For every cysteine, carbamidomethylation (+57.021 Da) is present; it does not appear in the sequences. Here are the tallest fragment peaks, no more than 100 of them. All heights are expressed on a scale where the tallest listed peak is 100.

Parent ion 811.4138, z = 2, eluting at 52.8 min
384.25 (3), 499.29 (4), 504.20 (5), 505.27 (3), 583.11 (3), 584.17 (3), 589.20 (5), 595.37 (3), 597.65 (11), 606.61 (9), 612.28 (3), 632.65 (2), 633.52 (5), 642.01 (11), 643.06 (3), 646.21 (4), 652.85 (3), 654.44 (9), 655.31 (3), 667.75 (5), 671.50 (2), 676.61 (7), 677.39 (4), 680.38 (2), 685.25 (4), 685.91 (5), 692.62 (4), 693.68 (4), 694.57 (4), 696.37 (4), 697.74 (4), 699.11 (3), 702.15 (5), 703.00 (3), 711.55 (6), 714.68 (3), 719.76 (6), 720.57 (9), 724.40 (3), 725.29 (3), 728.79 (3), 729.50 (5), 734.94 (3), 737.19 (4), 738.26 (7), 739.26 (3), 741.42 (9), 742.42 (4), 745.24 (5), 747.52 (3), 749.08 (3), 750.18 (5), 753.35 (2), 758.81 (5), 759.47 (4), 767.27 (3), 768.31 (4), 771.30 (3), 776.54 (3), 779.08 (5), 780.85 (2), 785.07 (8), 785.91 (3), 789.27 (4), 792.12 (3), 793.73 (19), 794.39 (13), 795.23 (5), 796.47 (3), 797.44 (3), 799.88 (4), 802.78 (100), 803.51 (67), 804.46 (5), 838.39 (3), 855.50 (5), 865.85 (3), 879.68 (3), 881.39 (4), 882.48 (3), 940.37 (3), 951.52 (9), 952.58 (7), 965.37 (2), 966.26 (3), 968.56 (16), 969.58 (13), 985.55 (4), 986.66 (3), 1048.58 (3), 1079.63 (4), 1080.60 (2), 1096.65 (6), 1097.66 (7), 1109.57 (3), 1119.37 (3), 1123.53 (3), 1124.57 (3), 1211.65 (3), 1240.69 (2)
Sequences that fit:
* QVRDIENLKDASSF	99%
PTMs: none; Formula: C69H112N20O25; Monoisotopic mass: 1620.8107 Da; Matched intensity: 33%; Backbone bonds with an ion: 7 of 13; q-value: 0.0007; Precursor neutral mass: 1620.813 Da
Peak assignments:
499.29	b4
595.37	b5-NH3
606.61	b10^2
642.01	b11^2
654.44	y6
655.31	y6 iso1
724.40	b6-NH3
741.42	b6
742.42	b6 iso1
802.78	parent-H2O^2
855.50	b7
881.39	y8
951.52	b8-NH3
968.56	b8
1079.63	b9-NH3
1080.60	b9-NH3 iso1
1096.65	b9
1123.53	y10
1211.65	b10

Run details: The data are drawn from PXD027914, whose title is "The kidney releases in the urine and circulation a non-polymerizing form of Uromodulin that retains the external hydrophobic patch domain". In terms of species, the sample is from Homo sapiens. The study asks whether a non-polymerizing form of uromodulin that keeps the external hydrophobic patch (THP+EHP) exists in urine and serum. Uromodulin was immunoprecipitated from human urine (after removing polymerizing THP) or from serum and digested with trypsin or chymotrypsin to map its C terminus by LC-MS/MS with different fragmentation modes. Recorded for this sample: method: Orbitrap Fusion Lumos, chymotrypsin digest, CID. Protease used: chymotrypsin. Peptides were fragmented with CID. Fragments were measured at unit resolution, so match them within 0.5 m/z.